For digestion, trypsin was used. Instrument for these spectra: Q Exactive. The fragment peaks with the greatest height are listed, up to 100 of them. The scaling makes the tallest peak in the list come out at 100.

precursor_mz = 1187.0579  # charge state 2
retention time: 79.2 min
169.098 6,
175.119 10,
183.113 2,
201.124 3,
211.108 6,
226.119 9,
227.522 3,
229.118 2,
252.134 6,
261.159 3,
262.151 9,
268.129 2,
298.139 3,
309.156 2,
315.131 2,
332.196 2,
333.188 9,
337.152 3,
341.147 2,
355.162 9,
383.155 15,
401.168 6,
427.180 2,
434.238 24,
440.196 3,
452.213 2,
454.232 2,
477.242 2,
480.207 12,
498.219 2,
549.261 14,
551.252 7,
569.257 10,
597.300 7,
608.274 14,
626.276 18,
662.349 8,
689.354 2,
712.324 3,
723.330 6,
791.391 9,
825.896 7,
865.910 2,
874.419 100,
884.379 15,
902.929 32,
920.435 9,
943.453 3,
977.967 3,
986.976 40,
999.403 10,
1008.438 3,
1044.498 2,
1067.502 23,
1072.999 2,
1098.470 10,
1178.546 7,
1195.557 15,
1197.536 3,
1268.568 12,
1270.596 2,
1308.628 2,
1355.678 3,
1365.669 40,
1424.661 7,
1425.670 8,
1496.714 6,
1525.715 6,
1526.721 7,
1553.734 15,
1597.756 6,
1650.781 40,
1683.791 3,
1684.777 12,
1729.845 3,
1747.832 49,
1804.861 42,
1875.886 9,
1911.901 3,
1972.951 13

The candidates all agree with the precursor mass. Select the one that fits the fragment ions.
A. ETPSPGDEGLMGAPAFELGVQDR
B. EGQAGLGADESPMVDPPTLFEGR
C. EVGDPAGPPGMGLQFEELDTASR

It's C: EVGDPAGPPGMGLQFEELDTASR. Count of matched b and y ions: 4 for A, 2 for B and 33 for C.

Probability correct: 0.99
Peak annotations:
- y1, 175.12
- y2, 262.15
- y3, 333.19
- y4, 434.24
- y5, 549.26
- y6, 662.35
- y7, 791.39
- y8, 920.44
- y9, 1067.50
- y10, 1195.56
- y11, 1308.63
- y12, 1365.67
- y13, 1496.71
- y14, 1553.73
- y15, 1650.78
- y15²⁺, 825.90
- y16, 1747.83
- y16²⁺, 874.42
- y17, 1804.86
- y17²⁺, 902.93
- y18, 1875.89
- y19, 1972.95
- y19²⁺, 986.98
- y20²⁺, 1044.50
- y21²⁺, 1073.00
- b2, 229.12
- b4, 401.17
- b5, 498.22
- b6, 569.26
- b7, 626.28
- b8, 723.33
- b11, 1008.44
- b13, 1178.55
- y16-H2O, 1729.85
- y16-NH3²⁺, 865.91
- y19-H2O²⁺, 977.97
- b2-H2O, 211.11
- b3-H2O, 268.13
- b4-H2O, 383.16
- b5-H2O, 480.21
- b6-H2O, 551.25
- b7-H2O, 608.27
- a2, 201.12
- PA internal, 169.10
- PAG internal, 226.12
- GPP internal, 252.13
- GPPG internal, 309.16
- GDPA internal, 341.15
- PPGMG internal, 440.20